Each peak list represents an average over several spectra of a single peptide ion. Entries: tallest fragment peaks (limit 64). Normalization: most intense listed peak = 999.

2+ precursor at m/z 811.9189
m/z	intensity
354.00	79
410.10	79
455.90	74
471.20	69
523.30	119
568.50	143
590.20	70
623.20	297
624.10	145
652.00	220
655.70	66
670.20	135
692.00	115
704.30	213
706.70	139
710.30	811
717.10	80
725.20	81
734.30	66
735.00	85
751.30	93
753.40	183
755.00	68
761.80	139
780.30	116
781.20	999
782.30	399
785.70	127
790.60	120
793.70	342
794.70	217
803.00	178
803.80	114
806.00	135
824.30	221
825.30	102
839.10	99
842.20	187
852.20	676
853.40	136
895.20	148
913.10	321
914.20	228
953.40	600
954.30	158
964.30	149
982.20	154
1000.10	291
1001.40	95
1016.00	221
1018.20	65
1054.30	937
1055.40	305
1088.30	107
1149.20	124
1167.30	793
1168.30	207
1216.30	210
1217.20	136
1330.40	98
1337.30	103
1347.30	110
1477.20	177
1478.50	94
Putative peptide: DGLGILTTAASSM(+15.99)LEK [99%]
PTMs: oxidation on M13 | Matched intensity: 65% | Protein match: Glutamate receptor ionotropic, NMDA 2A (Grin2a, Q00959) | Species: Rattus norvegicus | Residues the ladder does not order: D1-L3, G4-I5, S12-L14, E15-K16
Peak annotations: 455.90 [b5], 623.20 [y5], 624.10 [y5 iso1], 652.00 [b7-H2O], 670.20 [b7], 710.30 [y6], 781.20 [y7], 782.30 [y7 iso1], 803.00 [p-H2O++], 824.30 [b9-H2O], 825.30 [b9-H2O iso1], 842.20 [b9], 852.20 [y8], 895.20 [b10-H2O], 913.10 [b10], 914.20 [b10 iso1], 953.40 [y9], 954.30 [y9 iso1], 982.20 [b11-H2O], 1054.30 [y10], 1055.40 [y10 iso1], 1167.30 [y11], 1168.30 [y11 iso1], 1216.30 [b13-H2O], 1217.20 [b13-H2O iso1], 1337.30 [y13], 1347.30 [b14]

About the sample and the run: Biological source: Rattus norvegicus. The experiment used CID for fragmentation. Fragment m/z values are accurate only to about 0.5.